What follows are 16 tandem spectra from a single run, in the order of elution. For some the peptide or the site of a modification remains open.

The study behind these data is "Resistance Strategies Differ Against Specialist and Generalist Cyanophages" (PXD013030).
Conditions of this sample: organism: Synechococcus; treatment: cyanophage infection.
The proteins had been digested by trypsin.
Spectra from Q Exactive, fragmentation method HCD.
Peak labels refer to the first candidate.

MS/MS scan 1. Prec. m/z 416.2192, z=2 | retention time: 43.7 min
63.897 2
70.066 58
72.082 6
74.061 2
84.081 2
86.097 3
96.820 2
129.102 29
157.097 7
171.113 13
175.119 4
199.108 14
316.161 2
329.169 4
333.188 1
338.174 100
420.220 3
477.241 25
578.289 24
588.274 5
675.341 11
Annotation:
| m/z | ion |
|---|---|
| 175.12 | y1 +R |
| 333.19 | y3 +AS |
| 420.22 | y4 +S |
| 477.24 | y5 +G |
| 578.29 | y6 +T |
| 675.34 | y7 +P |
| 338.17 | y7^2 |
| 157.10 | b2 +GV |
| 316.16 | y3-NH3 |
| 329.17 | y7-H2O^2 |
| 129.10 | a2 |
| 171.11 | internal PT-CO |
| 199.11 | internal PT |
| 70.07 | immonium P |
| 72.08 | immonium V |
| 74.06 | immonium T |
Sequences that fit:
#1 GVPTGSASR (confidence 0.99)
Backbone bonds with an ion: 6 of 8

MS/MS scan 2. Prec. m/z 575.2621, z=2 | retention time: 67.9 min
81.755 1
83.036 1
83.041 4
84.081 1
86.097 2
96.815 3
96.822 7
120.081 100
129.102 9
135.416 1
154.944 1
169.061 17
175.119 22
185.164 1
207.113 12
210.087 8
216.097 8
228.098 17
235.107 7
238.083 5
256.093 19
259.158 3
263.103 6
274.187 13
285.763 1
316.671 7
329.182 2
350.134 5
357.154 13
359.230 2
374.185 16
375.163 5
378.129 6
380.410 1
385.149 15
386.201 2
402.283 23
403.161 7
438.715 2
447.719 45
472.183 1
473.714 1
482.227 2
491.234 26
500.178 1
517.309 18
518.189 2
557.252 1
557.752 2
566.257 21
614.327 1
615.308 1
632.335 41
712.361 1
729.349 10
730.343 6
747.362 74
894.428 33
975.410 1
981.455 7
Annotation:
| m/z | ion |
|---|---|
| 175.12 | y1 +R |
| 274.19 | y2 +V |
| 402.28 | y3 +K |
| 517.31 | y4 +D |
| 632.34 | y5 +D |
| 316.67 | y5^2 |
| 747.36 | y6 +D |
| 374.19 | y6^2 |
| 894.43 | y7 +F |
| 447.72 | y7^2 |
| 981.46 | y8 +S |
| 491.23 | y8^2 |
| 169.06 | b2 +AN(-nh3) |
| 256.09 | b3 +S |
| 403.16 | b4 +F |
| 518.19 | b5 +D |
| 975.41 | b9 |
| 614.33 | y5-H2O |
| 615.31 | y5-NH3 |
| 729.35 | y6-H2O |
| 730.34 | y6-NH3 |
| 438.72 | y7-H2O^2 |
| 482.23 | y8-H2O^2 |
| 238.08 | b3-H2O |
| 385.15 | b4-H2O |
| 500.18 | b5-H2O |
| 228.10 | a3 |
| 375.16 | a4 |
| 566.26 | prec-H2O^2 |
| 207.11 | internal SF-CO |
| 235.11 | internal SF |
| 263.10 | internal FD |
| 350.13 | internal SFD |
| 378.13 | internal FDD |
| 84.08 | immonium K-NH3 |
| 120.08 | immonium F |
Sequences that fit:
#1 AN(-nh3)SFDDDKVR (confidence 0.75)

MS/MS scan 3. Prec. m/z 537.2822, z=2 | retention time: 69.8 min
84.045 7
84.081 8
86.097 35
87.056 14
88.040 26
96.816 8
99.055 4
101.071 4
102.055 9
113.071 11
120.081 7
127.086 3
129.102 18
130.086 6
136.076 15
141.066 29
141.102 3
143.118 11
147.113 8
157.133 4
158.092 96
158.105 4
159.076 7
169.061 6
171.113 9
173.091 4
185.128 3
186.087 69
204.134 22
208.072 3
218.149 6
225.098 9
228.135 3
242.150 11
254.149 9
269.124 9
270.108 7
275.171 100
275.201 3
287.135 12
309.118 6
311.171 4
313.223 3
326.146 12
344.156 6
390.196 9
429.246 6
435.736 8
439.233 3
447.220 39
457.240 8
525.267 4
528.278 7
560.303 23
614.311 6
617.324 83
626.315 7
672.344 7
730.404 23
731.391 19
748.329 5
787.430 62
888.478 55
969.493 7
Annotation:
| m/z | ion |
|---|---|
| 147.11 | y1 +K |
| 218.15 | y2 +A |
| 390.20 | y3 +D(cam) |
| 447.22 | y4 +G |
| 560.30 | y5 +L |
| 617.32 | y6 +G |
| 730.40 | y7 +L |
| 787.43 | y8 +G |
| 888.48 | y9 +T |
| 186.09 | b2 +NA |
| 287.14 | b3 +T |
| 344.16 | b4 +G |
| 457.24 | b5 +L |
| 129.10 | y1-H2O |
| 130.09 | y1-NH3 |
| 435.74 | y9-H2O^2 |
| 169.06 | b2-NH3 |
| 269.12 | b3-H2O |
| 270.11 | b3-NH3 |
| 326.15 | b4-H2O |
| 439.23 | b5-H2O |
| 87.06 | a1 |
| 158.09 | a2 |
| 429.25 | a5 |
| 528.28 | prec-H2O^2 |
| 141.07 | internal TG-H2O |
| 143.12 | internal GL-CO |
| 159.08 | internal TG |
| 171.11 | internal GL |
| 173.09 | internal AT |
| 228.14 | internal GLG |
| 84.08 | immonium K-NH3 |
| 86.10 | immonium L/I |
Sequences that fit:
#1 NATGLGLGD(cam)AK (confidence 0.70)

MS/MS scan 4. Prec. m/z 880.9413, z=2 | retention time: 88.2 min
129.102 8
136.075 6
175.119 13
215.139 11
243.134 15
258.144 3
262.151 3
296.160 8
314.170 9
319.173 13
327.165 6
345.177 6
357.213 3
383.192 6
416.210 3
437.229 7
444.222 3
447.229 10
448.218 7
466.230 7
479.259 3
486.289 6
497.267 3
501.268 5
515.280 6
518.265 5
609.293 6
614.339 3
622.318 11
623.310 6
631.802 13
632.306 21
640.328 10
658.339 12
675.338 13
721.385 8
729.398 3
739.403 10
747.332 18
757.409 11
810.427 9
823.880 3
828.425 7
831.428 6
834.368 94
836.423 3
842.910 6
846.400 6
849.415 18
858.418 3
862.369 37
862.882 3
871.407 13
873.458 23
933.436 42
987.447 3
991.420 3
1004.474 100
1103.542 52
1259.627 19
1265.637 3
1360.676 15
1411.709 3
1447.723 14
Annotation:
| m/z | ion |
|---|---|
| 175.12 | y1 +R |
| 262.15 | y2 +S |
| 319.17 | y3 +G |
| 447.23 | y4 +Q |
| 518.27 | y5 +A |
| 632.31 | y6 +N |
| 747.33 | y7 +D |
| 834.37 | y8 +S |
| 933.44 | y9 +V |
| 1004.47 | y10 +A |
| 1103.54 | y11 +V |
| 1259.63 | y12 +K(fo) |
| 1360.68 | y13 +T |
| 1447.72 | y14 +S |
| 243.13 | b2 +EL |
| 314.17 | b3 +A |
| 658.34 | b6 +STK(fo) |
| 757.41 | b7 +V |
| 622.32 | b12^2 |
| 987.45 | y10-NH3 |
| 296.16 | b3-H2O |
| 383.19 | b4-H2O |
| 640.33 | b6-H2O |
| 739.40 | b7-H2O |
| 810.43 | b8-H2O |
| 215.14 | a2 |
| 258.14 | internal TK(fo) |
| 327.17 | internal STK(fo)-H2O |
| 345.18 | internal STK(fo) |
| 357.21 | internal TK(fo)V |
| 416.21 | internal ASTK(fo) |
Sequences that fit:
#1 ELASTK(fo)VAVSDNAQGSR (confidence 0.90)
Backbone bonds with an ion: 15 of 16

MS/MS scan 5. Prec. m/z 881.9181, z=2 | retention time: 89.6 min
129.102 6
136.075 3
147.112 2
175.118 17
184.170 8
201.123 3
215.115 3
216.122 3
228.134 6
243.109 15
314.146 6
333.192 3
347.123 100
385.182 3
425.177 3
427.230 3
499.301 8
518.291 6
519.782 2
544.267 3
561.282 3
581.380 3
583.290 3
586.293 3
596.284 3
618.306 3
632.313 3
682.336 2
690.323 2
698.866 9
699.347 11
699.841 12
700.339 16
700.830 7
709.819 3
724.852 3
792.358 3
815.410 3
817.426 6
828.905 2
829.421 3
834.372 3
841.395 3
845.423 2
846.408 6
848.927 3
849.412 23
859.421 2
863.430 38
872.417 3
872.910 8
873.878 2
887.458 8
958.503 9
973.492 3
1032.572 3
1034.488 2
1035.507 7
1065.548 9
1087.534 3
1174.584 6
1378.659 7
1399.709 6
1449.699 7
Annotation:
| m/z | ion |
|---|---|
| 175.12 | y1 +R |
| 887.46 | y9 |
| 958.50 | y10 +A |
| 1087.53 | y11 +E |
| 544.27 | y11^2 |
| 1174.58 | y12 +S |
| 1378.66 | y14 +GF |
| 1449.70 | y15 +A |
| 243.11 | b2 +(cam)-NA |
| 314.15 | b3 +A |
| 385.18 | b4 +A |
| 425.18 | b5-NH3 |
| 215.12 | a2 |
| 872.91 | prec-H2O^2 |
Sequences that fit:
#1 (cam)-NAAAGFSEAPTASATPSR (confidence 0.35)

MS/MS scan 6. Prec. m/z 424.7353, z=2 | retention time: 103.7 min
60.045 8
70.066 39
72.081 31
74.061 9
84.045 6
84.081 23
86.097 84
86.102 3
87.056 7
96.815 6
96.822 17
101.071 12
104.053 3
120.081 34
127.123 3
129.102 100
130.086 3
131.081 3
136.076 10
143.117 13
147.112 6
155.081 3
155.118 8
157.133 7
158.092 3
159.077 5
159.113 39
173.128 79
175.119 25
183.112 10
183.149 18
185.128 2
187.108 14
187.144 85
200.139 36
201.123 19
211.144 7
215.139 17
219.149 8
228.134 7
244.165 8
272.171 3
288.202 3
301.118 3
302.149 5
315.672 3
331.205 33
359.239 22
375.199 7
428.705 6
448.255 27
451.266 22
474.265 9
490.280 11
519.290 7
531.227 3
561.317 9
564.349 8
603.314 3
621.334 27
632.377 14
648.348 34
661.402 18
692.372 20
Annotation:
| m/z | ion |
|---|---|
| 175.12 | y1 +R |
| 359.24 | y3 +LA |
| 474.27 | y4 +D |
| 621.33 | y5 +F |
| 692.37 | y6 +A |
| 228.13 | b2 +(cam)-VA |
| 375.20 | b3 +F |
| 603.31 | b5 +DL |
| 158.09 | y1-NH3 |
| 129.10 | a1 |
| 200.14 | a2 |
| 72.08 | immonium V |
| 86.10 | immonium L/I |
| 120.08 | immonium F |
Sequences that fit:
#1 (cam)-VAFDLAR (confidence 0.70)

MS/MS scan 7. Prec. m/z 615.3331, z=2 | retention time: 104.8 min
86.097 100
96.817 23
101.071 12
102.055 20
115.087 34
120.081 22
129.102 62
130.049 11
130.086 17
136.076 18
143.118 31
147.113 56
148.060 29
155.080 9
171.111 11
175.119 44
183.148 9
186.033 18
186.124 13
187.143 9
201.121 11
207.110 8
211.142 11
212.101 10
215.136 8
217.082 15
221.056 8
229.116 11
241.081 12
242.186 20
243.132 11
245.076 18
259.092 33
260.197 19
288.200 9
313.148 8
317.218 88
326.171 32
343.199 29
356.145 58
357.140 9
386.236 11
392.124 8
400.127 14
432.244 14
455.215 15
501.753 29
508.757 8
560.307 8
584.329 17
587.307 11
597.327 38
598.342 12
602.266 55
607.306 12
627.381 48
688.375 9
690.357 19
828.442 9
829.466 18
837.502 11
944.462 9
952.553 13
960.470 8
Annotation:
| m/z | ion |
|---|---|
| 148.06 | y1 +E |
| 392.12 | y3 +DE |
| 602.27 | y5 +PL |
| 944.46 | y9 |
| 186.12 | b2 +GK |
| 386.24 | b4 +VT |
| 627.38 | b7 +AGL |
| 952.55 | b10 +PLD |
| 130.05 | y1-H2O |
| 259.09 | y2-H2O |
| 326.17 | internal PLD |
| 343.20 | internal TAGL |
| 455.22 | internal PLDE |
| 86.10 | immonium L/I |
| 102.06 | immonium E |
Sequences that fit:
#1 GKVTAGLPLDEE with an M+1 precursor (confidence 0.90)
Backbone bonds with an ion: 7 of 11

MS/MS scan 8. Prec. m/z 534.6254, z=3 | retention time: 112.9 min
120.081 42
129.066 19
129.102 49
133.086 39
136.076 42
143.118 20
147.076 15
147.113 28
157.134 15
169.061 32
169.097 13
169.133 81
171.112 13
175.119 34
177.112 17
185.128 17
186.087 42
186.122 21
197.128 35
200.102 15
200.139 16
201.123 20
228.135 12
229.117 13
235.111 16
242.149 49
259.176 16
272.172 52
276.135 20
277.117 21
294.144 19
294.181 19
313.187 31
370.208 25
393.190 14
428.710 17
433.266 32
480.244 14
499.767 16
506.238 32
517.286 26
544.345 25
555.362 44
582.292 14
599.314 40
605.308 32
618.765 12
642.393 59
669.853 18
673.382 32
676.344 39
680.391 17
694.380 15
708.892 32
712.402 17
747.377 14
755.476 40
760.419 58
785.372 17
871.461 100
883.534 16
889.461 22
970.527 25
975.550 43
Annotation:
| m/z | ion |
|---|---|
| 147.11 | y1 +K |
| 294.18 | y2 +F |
| 480.24 | y4 +GE |
| 694.38 | y6 +TI |
| 975.55 | y9 +PAL |
| 673.38 | y12^2 +GQK(cam) |
| 708.89 | y13^2 +A |
| 186.09 | b2 +GQ |
| 129.10 | y1-H2O |
| 169.06 | b2-NH3 |
| 120.08 | immonium F |
Sequences that fit:
#1 GQAGQK(cam)PALTIGEFK (confidence 0.70)

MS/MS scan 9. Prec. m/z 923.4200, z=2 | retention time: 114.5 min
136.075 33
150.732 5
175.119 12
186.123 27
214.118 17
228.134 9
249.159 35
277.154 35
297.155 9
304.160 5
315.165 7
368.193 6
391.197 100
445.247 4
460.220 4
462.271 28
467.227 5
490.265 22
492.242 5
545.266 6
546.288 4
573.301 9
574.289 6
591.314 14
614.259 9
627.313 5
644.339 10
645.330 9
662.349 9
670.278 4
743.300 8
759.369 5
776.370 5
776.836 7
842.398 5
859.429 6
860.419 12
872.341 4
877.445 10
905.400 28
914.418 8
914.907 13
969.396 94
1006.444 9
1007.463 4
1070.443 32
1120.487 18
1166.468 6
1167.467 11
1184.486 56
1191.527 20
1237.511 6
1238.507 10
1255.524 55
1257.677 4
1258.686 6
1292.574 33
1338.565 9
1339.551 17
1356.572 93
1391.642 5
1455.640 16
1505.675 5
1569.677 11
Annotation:
| m/z | ion |
|---|---|
| 175.12 | y1 +R |
| 304.16 | y2 +E |
| 467.23 | y3 +Y |
| 614.26 | y4 +M(ox) |
| 743.30 | y5 +E |
| 872.34 | y6 +E |
| 969.40 | y7 +P |
| 1070.44 | y8 +T |
| 1184.49 | y9 +N |
| 1255.52 | y10 +A |
| 1356.57 | y11 +T |
| 1455.64 | y12 +V |
| 1569.68 | y13 +N |
| 277.15 | b2 +YL |
| 391.20 | b3 +N |
| 490.27 | b4 +V |
| 591.31 | b5 +T |
| 662.35 | b6 +A |
| 877.45 | b8 +NT |
| 905.40 | y7-CH4SO |
| 1006.44 | y8-CH4SO |
| 1120.49 | y9-CH4SO |
| 1166.47 | y9-H2O |
| 1167.47 | y9-NH3 |
| 1191.53 | y10-CH4SO |
| 1237.51 | y10-H2O |
| 1238.51 | y10-NH3 |
| 1292.57 | y11-CH4SO |
| 1338.57 | y11-H2O |
| 1339.55 | y11-NH3 |
| 670.28 | y11-NH3^2 |
| 1391.64 | y12-CH4SO |
| 1505.68 | y13-CH4SO |
| 776.84 | y13-NH3^2 |
| 573.30 | b5-H2O |
| 574.29 | b5-NH3 |
| 644.34 | b6-H2O |
| 645.33 | b6-NH3 |
| 759.37 | b7-NH3 |
| 859.43 | b8-H2O |
| 860.42 | b8-NH3 |
| 249.16 | a2 |
| 462.27 | a4 |
| 914.42 | prec-H2O^2 |
| 914.91 | prec-NH3^2 |
| 186.12 | internal NV-CO |
| 214.12 | internal NV |
| 228.13 | internal LN |
| 297.16 | internal NVT-H2O |
| 315.17 | internal NVT |
| 136.08 | immonium Y |
Sequences that fit:
#1 YLNVTANTPEEM(ox)YER (confidence 0.99)
Backbone bonds with an ion: 13 of 14

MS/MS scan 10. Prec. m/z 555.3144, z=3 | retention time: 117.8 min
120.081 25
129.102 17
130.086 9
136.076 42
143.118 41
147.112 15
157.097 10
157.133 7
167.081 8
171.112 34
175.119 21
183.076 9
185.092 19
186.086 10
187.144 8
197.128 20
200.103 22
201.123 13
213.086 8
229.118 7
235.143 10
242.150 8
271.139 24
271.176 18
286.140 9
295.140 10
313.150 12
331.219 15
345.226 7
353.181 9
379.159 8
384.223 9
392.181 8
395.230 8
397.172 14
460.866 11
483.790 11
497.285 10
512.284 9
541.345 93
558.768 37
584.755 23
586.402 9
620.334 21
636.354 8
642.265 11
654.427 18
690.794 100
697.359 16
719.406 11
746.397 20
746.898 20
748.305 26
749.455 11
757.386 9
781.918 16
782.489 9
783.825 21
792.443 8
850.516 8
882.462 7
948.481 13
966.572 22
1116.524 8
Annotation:
| m/z | ion |
|---|---|
| 175.12 | y1 +R |
| 345.23 | y3 +VA |
| 541.35 | y5 +PV |
| 271.18 | y5^2 |
| 654.43 | y6 +L |
| 782.49 | y7 +Q |
| 966.57 | y9 +PS |
| 483.79 | y9^2 |
| 200.10 | b2 +AQ |
| 271.14 | b3 +A |
| 384.22 | b4 +L |
| 512.28 | b5 +Q |
| 697.36 | b7 +GQ |
| 183.08 | b2-NH3 |
| 295.14 | internal QPS-H2O |
| 313.15 | internal QPS |
Sequences that fit:
#1 AQALQGQPSQLPVVAR with an M+1 precursor (confidence 0.99)
Backbone bonds with an ion: 10 of 15

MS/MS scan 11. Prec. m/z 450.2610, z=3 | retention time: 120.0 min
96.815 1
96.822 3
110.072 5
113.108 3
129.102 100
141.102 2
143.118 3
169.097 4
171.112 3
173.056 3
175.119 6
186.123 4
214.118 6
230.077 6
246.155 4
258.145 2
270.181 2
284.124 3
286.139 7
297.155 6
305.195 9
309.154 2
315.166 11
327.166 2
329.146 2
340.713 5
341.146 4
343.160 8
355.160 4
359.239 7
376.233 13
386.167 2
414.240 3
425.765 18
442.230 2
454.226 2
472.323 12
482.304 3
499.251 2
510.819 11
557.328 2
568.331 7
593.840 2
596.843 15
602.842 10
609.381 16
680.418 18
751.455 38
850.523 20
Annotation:
| m/z | ion |
|---|---|
| 850.52 | y7 |
| 425.77 | y7^2 |
| 482.30 | y8^2 +L |
| 510.82 | y9^2 +G |
| 329.15 | b3 +(ac)-SAQ |
| 386.17 | b4 +G |
| 499.25 | b5 +L |
| 129.10 | y1-H2O |
Sequences that fit:
#1 (ac)-SAQGLPPRQPKK (confidence 0.35)

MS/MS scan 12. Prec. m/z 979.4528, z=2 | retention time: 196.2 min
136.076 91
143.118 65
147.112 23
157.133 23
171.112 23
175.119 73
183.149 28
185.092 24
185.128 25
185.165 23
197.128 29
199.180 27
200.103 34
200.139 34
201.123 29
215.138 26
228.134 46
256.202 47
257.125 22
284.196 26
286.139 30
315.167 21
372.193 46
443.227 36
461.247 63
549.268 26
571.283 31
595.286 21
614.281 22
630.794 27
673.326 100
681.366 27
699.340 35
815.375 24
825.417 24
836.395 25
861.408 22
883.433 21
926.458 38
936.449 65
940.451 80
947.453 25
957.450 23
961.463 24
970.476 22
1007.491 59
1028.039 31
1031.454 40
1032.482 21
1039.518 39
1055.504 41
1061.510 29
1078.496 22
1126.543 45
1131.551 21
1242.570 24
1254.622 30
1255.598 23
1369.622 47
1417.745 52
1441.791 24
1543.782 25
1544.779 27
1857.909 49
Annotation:
| m/z | ion |
|---|---|
| 147.11 | y1 +K |
| 549.27 | y4 +C(cam)EL |
| 825.42 | y6 +YL |
| 926.46 | y7 +T |
| 1055.50 | y8 +E |
| 1126.54 | y9 +A |
| 1254.62 | y10 +Q |
| 1369.62 | y11 +D |
| 228.13 | b2 +LN |
| 315.17 | b3 +S |
| 1031.45 | b9 |
| 200.14 | a2 |
| 136.08 | immonium Y |
Sequences that fit:
#1 LNSC(cam)LDQAETYLC(cam)ELK with an M+1 precursor (confidence 0.99)
Backbone bonds with an ion: 10 of 15

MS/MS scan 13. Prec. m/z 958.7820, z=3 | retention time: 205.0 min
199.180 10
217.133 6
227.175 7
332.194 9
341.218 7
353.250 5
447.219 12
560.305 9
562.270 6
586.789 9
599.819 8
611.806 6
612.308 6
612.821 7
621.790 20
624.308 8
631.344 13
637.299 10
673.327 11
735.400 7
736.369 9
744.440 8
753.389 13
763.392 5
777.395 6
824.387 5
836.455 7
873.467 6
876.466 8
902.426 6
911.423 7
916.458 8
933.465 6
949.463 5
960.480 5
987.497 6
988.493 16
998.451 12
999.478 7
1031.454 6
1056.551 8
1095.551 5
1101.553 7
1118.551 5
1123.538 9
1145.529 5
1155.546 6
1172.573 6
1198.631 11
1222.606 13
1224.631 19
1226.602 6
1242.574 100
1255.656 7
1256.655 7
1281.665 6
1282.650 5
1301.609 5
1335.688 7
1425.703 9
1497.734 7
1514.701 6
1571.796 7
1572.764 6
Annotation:
| m/z | ion |
|---|---|
| 624.31 | y5 |
| 824.39 | y7 +AE |
| 911.42 | y8 +S |
| 998.45 | y9 +S |
| 1145.53 | y10 +F |
| 1242.57 | y11 +P |
| 621.79 | y11^2 |
| 753.39 | b6 |
| 916.46 | b7 +Y |
| 987.50 | b8 +A |
| 1172.57 | b10 +NA |
| 1301.61 | b11 +E |
| 637.30 | b5-NH3 |
| 736.37 | b6-NH3 |
| 1155.55 | b10-NH3 |
| 1514.70 | b14-H2O |
| 988.49 | b8 M+1 |
Sequences that fit:
#1 QPELWVYANAESGSVPFSSAESTFNR with an M+1 precursor (confidence 0.90)
Backbone bonds with an ion: 11 of 25

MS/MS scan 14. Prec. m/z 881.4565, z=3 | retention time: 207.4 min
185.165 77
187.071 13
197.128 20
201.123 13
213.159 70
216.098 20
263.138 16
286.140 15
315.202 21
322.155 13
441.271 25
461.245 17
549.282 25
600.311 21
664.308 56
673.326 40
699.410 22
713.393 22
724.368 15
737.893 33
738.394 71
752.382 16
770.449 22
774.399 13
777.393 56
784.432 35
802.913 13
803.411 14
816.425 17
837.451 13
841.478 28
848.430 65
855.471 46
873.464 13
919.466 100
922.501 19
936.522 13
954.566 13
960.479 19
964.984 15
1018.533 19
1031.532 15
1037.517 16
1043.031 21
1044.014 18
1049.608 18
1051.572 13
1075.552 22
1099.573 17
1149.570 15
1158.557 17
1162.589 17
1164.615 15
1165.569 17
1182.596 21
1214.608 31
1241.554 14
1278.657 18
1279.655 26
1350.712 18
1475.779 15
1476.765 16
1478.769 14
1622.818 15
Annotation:
| m/z | ion |
|---|---|
| 322.16 | y2 +M(ox)R |
| 549.28 | y4 +QV |
| 664.31 | y5 +D |
| 777.39 | y6 +L |
| 848.43 | y7 +A |
| 919.47 | y8 +A |
| 1018.53 | y9 +V |
| 1075.55 | y10 +G |
| 1162.59 | y11 +S |
| 1044.01 | y19^2 |
| 1214.61 | y22^2 +IDL |
| 213.16 | b2 +IV |
| 441.27 | b4 +ID |
| 936.52 | b9 |
| 1049.61 | b10 +I |
| 1350.71 | b12 +WD |
| 1478.77 | b13 +Q |
| 1622.82 | b15 +SG |
| 600.31 | y5-CH4SO |
| 713.39 | y6-CH4SO |
| 784.43 | y7-CH4SO |
| 855.47 | y8-CH4SO |
| 1182.60 | y22-CH4SO^2 |
| 774.40 | b14-H2O^2 |
| 802.91 | b15-H2O^2 |
| 185.17 | a2 |
| 201.12 | internal LS |
| 216.10 | internal QS |
| 803.41 | b15-H2O^2 M+1 |
Sequences that fit:
#1 IVIDLSSAHIWDQSGVAALDQVM(ox)R with an M+2 precursor (confidence 0.99)
Backbone bonds with an ion: 15 of 23

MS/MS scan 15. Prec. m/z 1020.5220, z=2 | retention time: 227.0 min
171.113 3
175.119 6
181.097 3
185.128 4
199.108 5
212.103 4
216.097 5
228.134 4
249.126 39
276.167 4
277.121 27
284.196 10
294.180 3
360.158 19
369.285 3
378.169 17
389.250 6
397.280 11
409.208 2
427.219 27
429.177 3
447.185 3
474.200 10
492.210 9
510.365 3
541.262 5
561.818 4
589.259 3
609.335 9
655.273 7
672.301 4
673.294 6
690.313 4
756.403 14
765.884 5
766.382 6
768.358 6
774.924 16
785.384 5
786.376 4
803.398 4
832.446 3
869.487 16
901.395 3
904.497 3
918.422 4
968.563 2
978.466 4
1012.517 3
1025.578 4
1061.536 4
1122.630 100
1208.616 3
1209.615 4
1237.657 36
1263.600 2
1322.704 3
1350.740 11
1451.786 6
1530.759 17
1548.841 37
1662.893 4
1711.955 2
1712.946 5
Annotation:
| m/z | ion |
|---|---|
| 175.12 | y1 +R |
| 276.17 | y2 +T |
| 389.25 | y3 +L |
| 609.34 | y5 +GY |
| 756.40 | y6 +F |
| 869.49 | y7 +I |
| 968.56 | y8 +V |
| 1025.58 | y9 +G |
| 1122.63 | y10 +P |
| 561.82 | y10^2 |
| 1237.66 | y11 +D |
| 1350.74 | y12 +L |
| 1451.79 | y13 +T |
| 1548.84 | y14 +P |
| 774.92 | y14^2 |
| 1662.89 | y15 +N |
| 277.12 | b2 +M(diox)I |
| 378.17 | b3 +T |
| 492.21 | b4 +N |
| 589.26 | b5 +P |
| 690.31 | b6 +T |
| 803.40 | b7 +L |
| 918.42 | b8 +D |
| 360.16 | b3-H2O |
| 474.20 | b4-H2O |
| 672.30 | b6-H2O |
| 785.38 | b7-H2O |
| 786.38 | b7-NH3 |
| 901.40 | b8-NH3 |
| 249.13 | a2 |
| 171.11 | internal PT-CO |
| 181.10 | internal PT-H2O |
| 199.11 | internal PT |
| 212.10 | internal NP |
| 216.10 | internal TN |
| 427.22 | internal PTLD |
Sequences that fit:
#1 M(diox)ITNPTLDPGVIFGYLTR (confidence 0.90)
Backbone bonds with an ion: 15 of 17

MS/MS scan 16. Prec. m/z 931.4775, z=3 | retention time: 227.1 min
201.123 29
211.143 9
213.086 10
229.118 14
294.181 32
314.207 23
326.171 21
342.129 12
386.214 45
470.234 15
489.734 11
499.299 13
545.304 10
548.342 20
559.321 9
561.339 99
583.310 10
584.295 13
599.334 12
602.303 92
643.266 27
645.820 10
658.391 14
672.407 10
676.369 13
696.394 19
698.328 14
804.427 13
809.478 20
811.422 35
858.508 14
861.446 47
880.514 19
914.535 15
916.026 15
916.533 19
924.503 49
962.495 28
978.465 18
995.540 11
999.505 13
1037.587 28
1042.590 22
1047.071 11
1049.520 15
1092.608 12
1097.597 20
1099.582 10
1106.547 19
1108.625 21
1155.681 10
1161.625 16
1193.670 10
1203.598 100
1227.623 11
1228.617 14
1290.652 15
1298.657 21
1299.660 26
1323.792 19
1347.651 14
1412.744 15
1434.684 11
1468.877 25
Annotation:
| m/z | ion |
|---|---|
| 294.18 | y2 +FK |
| 561.34 | y5 +PAV |
| 676.37 | y6 +D |
| 804.43 | y8 +GA |
| 861.45 | y9 +G |
| 962.50 | y10 +T |
| 1049.52 | y11 +S |
| 1106.55 | y12 +G |
| 1203.60 | y13 +P |
| 602.30 | y13^2 |
| 645.82 | y14^2 +S |
| 1347.65 | y15 +G |
| 1434.68 | y16 +S |
| 229.12 | b2 +ID |
| 326.17 | b3 +P |
| 583.31 | b6 +LSG |
| 698.33 | b7 +D |
| 811.42 | b8 +L |
| 924.50 | b9 +L |
| 1037.59 | b10 +I |
| 1108.63 | b11 +A |
| 201.12 | a2 |
| 211.14 | internal PL |
| 213.09 | internal DP |
Sequences that fit:
#1 IDPLSGDLLIAFTSGSPGSTGGADPAVFK with an M+2 precursor (confidence 0.99)
Backbone bonds with an ion: 20 of 28